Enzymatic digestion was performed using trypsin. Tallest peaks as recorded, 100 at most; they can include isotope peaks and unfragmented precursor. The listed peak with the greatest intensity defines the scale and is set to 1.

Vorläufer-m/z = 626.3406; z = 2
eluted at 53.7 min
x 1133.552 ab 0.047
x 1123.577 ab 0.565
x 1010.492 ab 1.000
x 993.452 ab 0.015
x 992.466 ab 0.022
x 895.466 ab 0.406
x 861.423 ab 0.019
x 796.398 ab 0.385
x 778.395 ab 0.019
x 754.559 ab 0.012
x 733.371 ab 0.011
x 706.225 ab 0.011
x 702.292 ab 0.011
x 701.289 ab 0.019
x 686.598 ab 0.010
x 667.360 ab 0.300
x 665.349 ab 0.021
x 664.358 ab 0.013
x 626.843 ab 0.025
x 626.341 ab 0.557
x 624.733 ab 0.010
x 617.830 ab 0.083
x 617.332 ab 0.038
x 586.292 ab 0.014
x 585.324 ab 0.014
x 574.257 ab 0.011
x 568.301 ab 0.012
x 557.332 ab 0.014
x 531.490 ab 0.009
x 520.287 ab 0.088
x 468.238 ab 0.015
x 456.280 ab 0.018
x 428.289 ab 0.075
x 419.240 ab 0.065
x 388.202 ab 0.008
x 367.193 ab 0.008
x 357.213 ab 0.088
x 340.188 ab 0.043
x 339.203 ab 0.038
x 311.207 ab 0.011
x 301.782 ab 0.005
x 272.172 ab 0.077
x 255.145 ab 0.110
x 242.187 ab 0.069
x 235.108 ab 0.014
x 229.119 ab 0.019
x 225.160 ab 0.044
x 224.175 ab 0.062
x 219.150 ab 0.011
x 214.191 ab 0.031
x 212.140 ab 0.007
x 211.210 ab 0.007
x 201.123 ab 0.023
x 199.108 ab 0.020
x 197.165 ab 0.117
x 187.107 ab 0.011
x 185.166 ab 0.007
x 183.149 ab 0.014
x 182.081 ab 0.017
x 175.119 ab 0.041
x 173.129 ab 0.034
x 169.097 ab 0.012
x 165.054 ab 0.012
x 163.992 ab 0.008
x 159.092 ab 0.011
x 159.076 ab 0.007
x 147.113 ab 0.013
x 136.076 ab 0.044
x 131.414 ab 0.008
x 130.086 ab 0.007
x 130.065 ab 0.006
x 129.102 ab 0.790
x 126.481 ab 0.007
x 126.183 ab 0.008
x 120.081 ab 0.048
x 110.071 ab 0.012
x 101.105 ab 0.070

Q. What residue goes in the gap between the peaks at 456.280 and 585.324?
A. Difference 129.044, in line with glutamate (E) (residue mass 129.043).

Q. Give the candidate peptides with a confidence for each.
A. KLDVEFTFPR [confident]

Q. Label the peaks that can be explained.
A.
| m/z | ion |
|---|---|
| 175.119 | y(1) |
| 272.172 | y(2) |
| 419.240 | y(3) |
| 520.287 | y(4) |
| 667.360 | y(5) |
| 796.398 | y(6) |
| 895.466 | y(7) |
| 1010.492 | y(8) |
| 1123.577 | y(9) |
| 242.187 | b(2) |
| 357.213 | b(3) |
| 456.280 | b(4) |
| 585.324 | b(5) |
| 255.145 | y(2)-NH3 |
| 778.395 | y(6)-H2O |
| 224.175 | b(2)-H2O |
| 225.160 | b(2)-NH3 |
| 339.203 | b(3)-H2O |
| 340.188 | b(3)-NH3 |
| 568.301 | b(5)-NH3 |
| 101.105 | a(1) |
| 214.191 | a(2) |
| 428.289 | a(4) |
| 557.332 | a(5) |
| 617.332 | precursor-H2O++ |
| 617.830 | precursor-NH3++ |
| 626.341 | precursor++ |
| 201.123 | int LD-CO |
| 229.119 | int LD |
| 120.081 | imm F |
| 626.843 | precursor++ iso1 |

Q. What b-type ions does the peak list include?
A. b2, b3, b4 and b5.

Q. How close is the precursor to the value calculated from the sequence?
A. From the calculated m/z, 626.3402, an error of +0.6 ppm follows.

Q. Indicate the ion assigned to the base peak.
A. At m/z 1010.492 the ion is y(8), which denotes the last 8 residues (DVEFTFPR), charge 1+.